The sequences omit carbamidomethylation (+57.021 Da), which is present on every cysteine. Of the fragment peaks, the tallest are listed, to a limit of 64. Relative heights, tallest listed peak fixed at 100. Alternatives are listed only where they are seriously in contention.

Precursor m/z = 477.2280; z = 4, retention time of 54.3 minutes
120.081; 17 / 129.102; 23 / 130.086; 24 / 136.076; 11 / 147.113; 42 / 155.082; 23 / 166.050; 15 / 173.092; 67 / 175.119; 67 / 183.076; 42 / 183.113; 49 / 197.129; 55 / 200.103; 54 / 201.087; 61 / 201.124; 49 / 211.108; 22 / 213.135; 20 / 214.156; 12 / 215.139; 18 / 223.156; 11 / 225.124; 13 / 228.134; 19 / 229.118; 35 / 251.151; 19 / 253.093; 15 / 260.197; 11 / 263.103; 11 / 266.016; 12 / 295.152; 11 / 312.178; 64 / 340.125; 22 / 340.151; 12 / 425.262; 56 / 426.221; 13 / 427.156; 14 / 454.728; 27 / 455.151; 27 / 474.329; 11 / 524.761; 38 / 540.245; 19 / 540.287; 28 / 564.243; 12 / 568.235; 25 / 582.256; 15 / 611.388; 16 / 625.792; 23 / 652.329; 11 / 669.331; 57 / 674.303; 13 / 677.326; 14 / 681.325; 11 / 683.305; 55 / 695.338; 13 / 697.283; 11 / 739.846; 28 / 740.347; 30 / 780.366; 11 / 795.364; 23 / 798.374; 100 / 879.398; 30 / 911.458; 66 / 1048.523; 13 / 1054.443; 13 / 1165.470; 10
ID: AQVQ(+0.98)LDSDHLEEDIHR (fair); alternatively AQ(+0.98)VQLDSDHLEEDIHR (speculative)
The peaks do not settle the modification site.
Organism: Homo sapiens | Neutral mass: 1904.883 Da
Assignments for the first candidate: 798.37 [y6]; 175.12 [y1]; 911.46 [y7]; 312.18 [y2]; 669.33 [y5]; 425.26 [y3]; 683.31 [y11(2+)]; 200.10 [b2]; 201.12 [internal-VQ(+0.98)-CO]; 183.08 [b2-NH3]; 524.76 [y8(2+)]; 229.12 [internal-VQ(+0.98)]; 740.35 [y12(2+) isotope]; 540.29 [y4]; 739.85 [y12(2+)]; 455.15 [internal-DSDH]; 625.79 [y10(2+)]; 795.36 [y13-H2O(2+)]; 340.13 [internal-SDH]; 213.14 [y3(2+)]; 228.13 [internal-QV]; 251.15 [internal-HL]; 253.09 [internal-DH]; 1048.52 [y8]; 674.30 [y11-H2O(2+)]; 780.37 [y6-H2O]; 223.16 [internal-HL-CO]; 295.15 [y2-NH3]

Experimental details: The sample is from Homo sapiens. Conditions of this sample: clinical group: histologically normal; time: fetal; material: brain; extract: basic reversed-phase peptide fractionation; method: basic reversed-phase fractionation, LTQ Orbitrap Elite; fraction: 01. Proteolytic enzyme: trypsin. Peptide fragmentation: HCD.